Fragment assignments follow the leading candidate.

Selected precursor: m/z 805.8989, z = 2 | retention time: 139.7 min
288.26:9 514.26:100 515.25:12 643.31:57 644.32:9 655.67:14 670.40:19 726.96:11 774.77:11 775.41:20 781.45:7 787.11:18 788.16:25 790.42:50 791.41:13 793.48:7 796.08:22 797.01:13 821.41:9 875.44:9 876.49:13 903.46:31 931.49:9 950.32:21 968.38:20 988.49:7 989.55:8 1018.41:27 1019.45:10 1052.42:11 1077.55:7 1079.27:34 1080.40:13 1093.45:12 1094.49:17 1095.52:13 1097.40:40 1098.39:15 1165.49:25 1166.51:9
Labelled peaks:
* 288.26 = y_2
* 514.26 = y_4
* 515.25 = y_4 13C
* 643.31 = y_5
* 644.32 = y_5 13C
* 670.40 = y_10(2+)
* 726.96 = y_11(2+)
* 790.42 = y_6
* 791.41 = y_6 13C
* 793.48 = a_7
* 821.41 = b_7
* 903.46 = y_7
* 950.32 = b_8-18
* 968.38 = b_8
* 1018.41 = y_8
* 1019.45 = y_8 13C
* 1097.40 = b_9
* 1098.39 = b_9 13C
* 1165.49 = y_9
* 1166.51 = y_9 13C
Putative peptide: GTLC(pam)FDLFEPEIR, 90%
Modified residues: propionamide on C4
Chemical formula: C73H111N17O22S
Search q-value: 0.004
Residues whose order the peaks leave open: G1-T2, P10-E11, I12-R13

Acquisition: The sample was obtained from Magallana gigas. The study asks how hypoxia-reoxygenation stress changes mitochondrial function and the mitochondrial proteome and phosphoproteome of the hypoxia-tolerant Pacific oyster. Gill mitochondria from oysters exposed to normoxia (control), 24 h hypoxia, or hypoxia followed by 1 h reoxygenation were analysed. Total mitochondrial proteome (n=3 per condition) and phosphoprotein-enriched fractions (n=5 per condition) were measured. Experimental condition: material: gill mitochondria; extract: phosphoprotein-enriched mitochondrial proteins. Peptides were produced with trypsin as the protease. Tandem mass spectra were obtained by CID. Fragments were measured at unit resolution, so match them within 0.5 m/z.